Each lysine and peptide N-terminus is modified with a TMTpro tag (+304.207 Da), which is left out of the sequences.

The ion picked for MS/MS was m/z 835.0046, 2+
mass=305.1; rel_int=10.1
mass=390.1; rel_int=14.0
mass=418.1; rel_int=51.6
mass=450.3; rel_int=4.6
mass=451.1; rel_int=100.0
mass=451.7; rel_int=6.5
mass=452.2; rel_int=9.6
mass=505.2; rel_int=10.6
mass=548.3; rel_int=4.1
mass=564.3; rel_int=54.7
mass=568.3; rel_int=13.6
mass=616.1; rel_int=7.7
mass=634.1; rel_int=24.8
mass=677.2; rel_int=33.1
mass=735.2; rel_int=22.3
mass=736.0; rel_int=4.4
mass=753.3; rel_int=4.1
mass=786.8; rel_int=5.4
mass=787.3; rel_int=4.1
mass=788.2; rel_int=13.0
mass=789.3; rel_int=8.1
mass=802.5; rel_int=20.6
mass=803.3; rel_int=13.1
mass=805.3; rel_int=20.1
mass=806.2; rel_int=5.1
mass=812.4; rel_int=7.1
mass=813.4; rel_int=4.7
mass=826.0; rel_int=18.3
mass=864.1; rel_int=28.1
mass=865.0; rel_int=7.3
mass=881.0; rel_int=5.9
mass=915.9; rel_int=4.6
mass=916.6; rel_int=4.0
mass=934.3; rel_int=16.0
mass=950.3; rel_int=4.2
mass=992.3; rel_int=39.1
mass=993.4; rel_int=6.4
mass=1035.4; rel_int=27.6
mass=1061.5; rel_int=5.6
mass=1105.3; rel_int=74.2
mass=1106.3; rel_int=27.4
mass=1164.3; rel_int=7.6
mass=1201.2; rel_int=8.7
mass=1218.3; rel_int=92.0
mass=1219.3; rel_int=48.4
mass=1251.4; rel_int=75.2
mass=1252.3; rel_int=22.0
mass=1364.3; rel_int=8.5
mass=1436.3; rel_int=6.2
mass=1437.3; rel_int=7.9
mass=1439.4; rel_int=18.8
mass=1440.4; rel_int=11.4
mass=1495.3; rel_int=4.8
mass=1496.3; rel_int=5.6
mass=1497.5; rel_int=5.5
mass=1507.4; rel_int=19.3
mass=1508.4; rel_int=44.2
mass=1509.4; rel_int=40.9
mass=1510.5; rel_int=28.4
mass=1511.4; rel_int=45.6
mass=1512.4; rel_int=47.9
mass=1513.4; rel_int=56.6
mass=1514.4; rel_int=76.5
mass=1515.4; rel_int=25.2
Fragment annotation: 390.1 -> a1 | 418.1 -> b1 | 451.1 -> y1 | 505.2 -> b2 | 564.3 -> y2 | 616.1 -> b3-18 | 634.1 -> b3 | 677.2 -> y3 | 735.2 -> b4 | 787.3 -> y4-18 | 788.2 -> y4-17 | 789.3 -> y4-17 13C | 805.3 -> y4 | 806.2 -> y4 13C | 826.0 -> prec-18(2+) | 864.1 -> b5 | 865.0 -> b5 13C | 934.3 -> y5 | 992.3 -> b6 | 993.4 -> b6 13C | 1035.4 -> y6 | 1105.3 -> b7 | 1106.3 -> b7 13C | 1164.3 -> y7 | 1218.3 -> b8 | 1219.3 -> b8 13C | 1251.4 -> y8 | 1252.3 -> y8 13C
Top candidate: ISETEQLIK (confident, 99%)
Formula: C62[13C]14H131N13[15N]4O23
Monoisotopic mass: 1667.9955 Da
Error: -0.5 ppm
Backbone bonds with an ion: 8 of 8
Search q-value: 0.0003

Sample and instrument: The sample analysed here came from Bacillus phage SPO1. The study asks which proteins in Bacillus phage SPO1-infected cell lysate bind the bacterial immune signal 3′3′-cGAMP, as part of discovering the anti-CBASS protein Acb4. Lysates were incubated with buffer, 3′3′-cGAMP or 3′3′-cGG, heated across a temperature gradient, and the soluble proteins were compared by TMT-multiplexed proteome integral solubility alteration (PISA) proteomics. Sample details: material: phage-infected cell lysate; extract: soluble protein after heat treatment (PISA); multiplexed conditions: buffer control, 3′3′-cGAMP 200 µM, 3′3′-cGG 200 µM; heat gradient 48–58 °C. Cleavage enzyme: trypsin. Spectra from Orbitrap Eclipse, fragmentation method CID. Fragment masses are of low resolution, good to about 0.5 m/z.